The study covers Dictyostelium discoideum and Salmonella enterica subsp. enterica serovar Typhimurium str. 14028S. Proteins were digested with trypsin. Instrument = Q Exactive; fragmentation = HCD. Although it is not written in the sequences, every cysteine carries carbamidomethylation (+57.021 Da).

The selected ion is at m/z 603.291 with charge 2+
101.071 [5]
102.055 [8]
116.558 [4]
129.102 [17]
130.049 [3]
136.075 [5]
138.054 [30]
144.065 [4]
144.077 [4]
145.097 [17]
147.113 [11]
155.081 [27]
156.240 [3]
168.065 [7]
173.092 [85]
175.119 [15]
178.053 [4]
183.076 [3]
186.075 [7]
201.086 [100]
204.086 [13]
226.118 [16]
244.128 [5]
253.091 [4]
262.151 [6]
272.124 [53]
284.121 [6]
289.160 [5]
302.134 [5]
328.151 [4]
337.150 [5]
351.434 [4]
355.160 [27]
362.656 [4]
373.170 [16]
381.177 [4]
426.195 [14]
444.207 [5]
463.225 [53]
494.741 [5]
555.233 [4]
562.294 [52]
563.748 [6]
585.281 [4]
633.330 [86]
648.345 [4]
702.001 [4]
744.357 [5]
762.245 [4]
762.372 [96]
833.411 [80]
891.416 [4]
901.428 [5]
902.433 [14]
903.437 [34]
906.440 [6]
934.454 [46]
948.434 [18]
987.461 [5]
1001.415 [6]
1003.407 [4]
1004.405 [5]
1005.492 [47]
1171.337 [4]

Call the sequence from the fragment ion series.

The precursor appears at m/z 603.291 with charge 2+; its neutral mass is 1204.567 Da.

With water plus a proton (19.018) as the starting point, the y ladder from the C-terminus reads:
y1 175.119: +156.101 = R
y2 262.151: +87.032 = S
y4 463.225: +201.074 = a gap that could be N + S
y5 562.294: +99.069 = V
y6 633.330: +71.036 = A
y7 762.372: +129.042 = E
y8 833.411: +71.039 = A
y9 934.454: +101.043 = T
y10 1005.492: +71.038 = A
Remainder from the last y ion to MH+: 200.08 = a gap that could be A + E

b fragments, read from the N-terminus, starting with one proton (1.007):
b2 201.086: +200.079 = a gap that could be A + E
b3 272.124: +71.038 = A
b4 373.170: +101.046 = T
b5 444.207: +71.037 = A

These singly charged ions give only part of the sequence: {200.079}ATAEAV{201.074}SR.

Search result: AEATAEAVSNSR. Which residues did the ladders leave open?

Gap 200.079 -> AE (200.080)
Gap 201.074 -> SN (201.075)
Its calculated mass is 1204.568 Da, and the precursor gives 1204.567.

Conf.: 99%
Interpreted peaks: imm E = 102.055; a2 = 173.092; y1 = 175.119; b2-H2O = 183.076; b2 = 201.086; a3 = 244.128; y2 = 262.151; b3 = 272.124; internal-EAT-H2O = 284.121; internal-EAT = 302.134; b4-H2O = 355.160; b4 = 373.170; b5-H2O = 426.195; b5 = 444.207; y4 = 463.225; y10-NH3++ = 494.741; y5 = 562.294; y6 = 633.330; y7-H2O = 744.357; y7 = 762.372; y8 = 833.411; y9 = 934.454; y10 = 1005.492